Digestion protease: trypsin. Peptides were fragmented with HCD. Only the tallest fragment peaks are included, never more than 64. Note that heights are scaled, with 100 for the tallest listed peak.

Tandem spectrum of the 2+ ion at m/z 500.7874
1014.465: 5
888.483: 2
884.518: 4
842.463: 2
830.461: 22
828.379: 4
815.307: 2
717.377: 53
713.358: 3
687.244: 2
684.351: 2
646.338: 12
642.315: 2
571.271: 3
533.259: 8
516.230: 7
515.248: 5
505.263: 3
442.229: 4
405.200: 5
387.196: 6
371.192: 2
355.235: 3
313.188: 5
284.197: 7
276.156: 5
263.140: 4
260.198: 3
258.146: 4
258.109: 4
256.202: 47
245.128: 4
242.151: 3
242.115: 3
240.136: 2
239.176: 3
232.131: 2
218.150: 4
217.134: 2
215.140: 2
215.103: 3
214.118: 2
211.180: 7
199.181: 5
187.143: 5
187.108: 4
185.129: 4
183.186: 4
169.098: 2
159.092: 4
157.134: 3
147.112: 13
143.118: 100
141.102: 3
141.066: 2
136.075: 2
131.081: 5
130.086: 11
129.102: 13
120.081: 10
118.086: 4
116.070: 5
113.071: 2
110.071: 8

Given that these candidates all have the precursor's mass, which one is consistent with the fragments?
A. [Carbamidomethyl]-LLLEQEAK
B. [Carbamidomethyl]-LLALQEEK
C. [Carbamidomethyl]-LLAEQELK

B, sequence [Carbamidomethyl]-LLALQEEK. In terms of matched b and y ions, the counts are 5 for A, 9 for B and 7 for C.

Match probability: 85%
Identified fragments: 129.10: y1-H2O+, 130.09: y1-NH3+, 143.12: a1+, 147.11: y1+, 157.13: internal LA-CO, 185.13: internal LA, 242.15: internal LQ, 256.20: a2+, 258.11: internal QE, 258.15: y2-H2O+, 276.16: y2+, 284.20: b2+, 313.19: internal ALQ, 355.24: b3+, 371.19: internal LQE, 405.20: y3+, 442.23: internal ALQE, 515.25: y4-H2O+, 516.23: y4-NH3+, 533.26: y4+, 646.34: y5+, 717.38: y6+, 830.46: y7+